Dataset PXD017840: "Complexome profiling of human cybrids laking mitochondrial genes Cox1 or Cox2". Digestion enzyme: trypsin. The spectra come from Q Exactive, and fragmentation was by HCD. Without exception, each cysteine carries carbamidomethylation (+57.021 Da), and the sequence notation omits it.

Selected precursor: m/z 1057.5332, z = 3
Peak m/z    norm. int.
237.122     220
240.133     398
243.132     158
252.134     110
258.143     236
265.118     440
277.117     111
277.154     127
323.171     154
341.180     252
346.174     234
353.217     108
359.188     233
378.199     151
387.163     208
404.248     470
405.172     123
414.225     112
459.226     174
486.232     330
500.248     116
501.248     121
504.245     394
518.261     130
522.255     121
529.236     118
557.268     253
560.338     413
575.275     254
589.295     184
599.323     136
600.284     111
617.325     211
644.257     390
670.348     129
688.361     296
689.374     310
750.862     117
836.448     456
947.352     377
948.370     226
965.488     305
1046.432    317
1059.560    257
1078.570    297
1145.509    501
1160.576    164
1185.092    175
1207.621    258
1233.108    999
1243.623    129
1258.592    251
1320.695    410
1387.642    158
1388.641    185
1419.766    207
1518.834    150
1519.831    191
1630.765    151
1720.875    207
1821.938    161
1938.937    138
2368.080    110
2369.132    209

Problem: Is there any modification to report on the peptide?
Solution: No, nothing to report.

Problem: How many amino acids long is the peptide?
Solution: It contains 29 residues.

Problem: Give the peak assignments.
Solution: 404.248 y3 | 560.338 y5 | 689.374 y6 | 836.448 y7 | 965.488 y8 | 1078.570 y9 | 1207.621 y10 | 1320.695 y11 | 1419.766 y12 | 1518.834 y13 | 1720.875 y15 | 1821.938 y16 | 1233.108 y22++ | 258.143 b3 | 359.188 b4 | 522.255 b5 | 240.133 b3-H2O | 341.180 b4-H2O | 504.245 b5-H2O | 617.325 b6-H2O | 688.361 b7-H2O | 237.122 internal TY-CO | 243.132 internal LE | 252.134 internal PPG | 265.118 internal TY | 277.117 internal EF | 277.154 internal YI | 323.171 internal APPG | 378.199 internal TYI | 529.236 internal PPGNY | 1519.831 y13 13C

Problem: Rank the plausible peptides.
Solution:
* GTVTYIAPPGNYDTSDVVLELEFEGVKEK (0.99)

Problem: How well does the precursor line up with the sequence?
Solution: Using the theoretical m/z of 1057.5308, one obtains an error of +2.2 ppm.

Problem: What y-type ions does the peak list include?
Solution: y3, y5, y6, y7, y8, y9, y10, y11, y12, y13, y15, y16 and y22.

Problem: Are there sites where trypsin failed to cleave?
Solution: 1 altogether: after K27.

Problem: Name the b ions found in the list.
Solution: b3, b4 and b5.